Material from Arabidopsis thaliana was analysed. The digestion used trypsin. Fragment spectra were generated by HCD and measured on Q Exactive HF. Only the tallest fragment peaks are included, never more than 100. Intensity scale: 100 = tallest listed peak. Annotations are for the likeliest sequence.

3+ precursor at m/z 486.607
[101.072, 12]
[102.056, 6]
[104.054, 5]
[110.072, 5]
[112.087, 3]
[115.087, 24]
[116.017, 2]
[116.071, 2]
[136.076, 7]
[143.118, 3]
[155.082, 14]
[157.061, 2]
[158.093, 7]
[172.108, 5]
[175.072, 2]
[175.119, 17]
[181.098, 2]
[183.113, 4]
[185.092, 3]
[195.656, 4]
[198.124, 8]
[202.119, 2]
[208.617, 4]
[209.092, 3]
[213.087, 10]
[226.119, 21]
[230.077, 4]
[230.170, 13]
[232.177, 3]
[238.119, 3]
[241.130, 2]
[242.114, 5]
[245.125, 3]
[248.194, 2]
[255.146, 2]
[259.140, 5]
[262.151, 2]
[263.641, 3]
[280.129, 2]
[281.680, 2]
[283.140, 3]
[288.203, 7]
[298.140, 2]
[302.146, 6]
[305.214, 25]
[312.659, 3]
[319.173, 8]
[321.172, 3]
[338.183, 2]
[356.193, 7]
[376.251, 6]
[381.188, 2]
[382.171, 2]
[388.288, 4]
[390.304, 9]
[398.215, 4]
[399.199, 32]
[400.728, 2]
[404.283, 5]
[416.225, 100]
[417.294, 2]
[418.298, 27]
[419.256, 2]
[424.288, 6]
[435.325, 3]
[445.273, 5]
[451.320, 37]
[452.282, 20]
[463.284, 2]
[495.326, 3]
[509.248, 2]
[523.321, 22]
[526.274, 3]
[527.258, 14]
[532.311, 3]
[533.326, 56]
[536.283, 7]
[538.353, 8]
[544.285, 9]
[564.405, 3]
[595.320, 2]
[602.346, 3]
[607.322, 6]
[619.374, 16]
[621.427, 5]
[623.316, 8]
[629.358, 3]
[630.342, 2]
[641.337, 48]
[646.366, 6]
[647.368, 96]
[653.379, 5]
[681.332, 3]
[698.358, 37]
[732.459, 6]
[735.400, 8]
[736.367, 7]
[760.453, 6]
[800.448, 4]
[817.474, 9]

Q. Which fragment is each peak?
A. y1 +R 175.119 | y2 +S 262.151 | y3 +G 319.173 | y4 +P 416.225 | y4++ 208.617 | y5 +Q 544.285 | y6 +P 641.337 | y6++ 321.172 | y7 +G 698.358 | b1 +(+304.21)-L 418.298 | b2 +D 533.326 | b3 +N 647.368 | b4 +L 760.453 | b5 +G 817.474 | y1-NH3 158.093 | y2-NH3 245.125 | y3-NH3 302.146 | y4-H2O 398.215 | y4-NH3 399.199 | y5-H2O 526.274 | y5-NH3 527.258 | y5-H2O++ 263.641 | y6-NH3++ 312.659 | y7-NH3 681.332 | b3-H2O 629.358 | b3-NH3 630.342 | b5-NH3 800.448 | a1 390.304 | a3 619.374 | a4 732.459 | int(GP) 155.082 | int(PQ-CO) 198.124 | int(PQ) 226.119 | int(DN) 230.077 | int(PGS) 242.114 | int(GPQ) 283.140 | Q immonium 101.072 | R-NH3 immonium 112.087 | whole tag 305.214

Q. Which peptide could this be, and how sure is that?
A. (+304.21)-LDNLGPQPGSR
Certainty: near certain

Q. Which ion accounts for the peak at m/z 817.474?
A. m/z 817.474: b5, the first 5 residues (LDNLG), charge 1+.

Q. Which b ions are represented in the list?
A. b1, b2, b3, b4 and b5.

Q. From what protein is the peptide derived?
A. Large ribosomal subunit protein uL15c (RPL15, P25873), residues 83 to 93.